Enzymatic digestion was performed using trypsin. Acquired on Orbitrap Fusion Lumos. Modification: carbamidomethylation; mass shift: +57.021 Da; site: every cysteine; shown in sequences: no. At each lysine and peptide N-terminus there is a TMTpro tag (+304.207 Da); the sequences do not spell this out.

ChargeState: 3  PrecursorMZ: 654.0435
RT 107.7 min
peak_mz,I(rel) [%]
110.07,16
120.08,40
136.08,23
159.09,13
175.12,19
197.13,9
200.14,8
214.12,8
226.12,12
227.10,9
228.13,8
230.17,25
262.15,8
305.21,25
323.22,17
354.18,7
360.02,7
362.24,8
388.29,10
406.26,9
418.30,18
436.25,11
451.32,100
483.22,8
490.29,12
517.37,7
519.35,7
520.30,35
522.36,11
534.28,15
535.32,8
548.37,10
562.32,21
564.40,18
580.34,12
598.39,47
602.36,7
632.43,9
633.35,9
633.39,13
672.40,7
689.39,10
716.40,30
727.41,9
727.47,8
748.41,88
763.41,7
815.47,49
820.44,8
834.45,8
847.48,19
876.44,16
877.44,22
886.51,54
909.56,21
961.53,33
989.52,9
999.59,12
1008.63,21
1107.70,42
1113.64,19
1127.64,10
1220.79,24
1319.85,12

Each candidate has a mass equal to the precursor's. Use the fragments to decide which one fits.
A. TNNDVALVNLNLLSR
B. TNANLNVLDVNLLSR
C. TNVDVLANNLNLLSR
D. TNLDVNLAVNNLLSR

D - TNLDVNLAVNNLLSR. b and y ions with a match: 5 for A, 5 for B, 6 for C and 14 for D.

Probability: 0.99
Ion assignments: 175.12 y1, 262.15 y2, 305.21 whole tag, 406.26 b1, 520.30 b2, 602.36 y5, 633.39 b3, 716.40 y6, 748.41 b4, 815.47 y7, 847.48 b5, 886.51 y8, 961.53 b6, 999.59 y9, 1113.64 y10, 1127.64 b8-H2O
Apparently also in the isolation window: GAEADQIIEYLK/3 at m/z 653.37, with 451.32 y1, 562.32 b3, 564.40 y2, 633.35 b4, 727.47 y3, 876.44 b6, 989.52 b7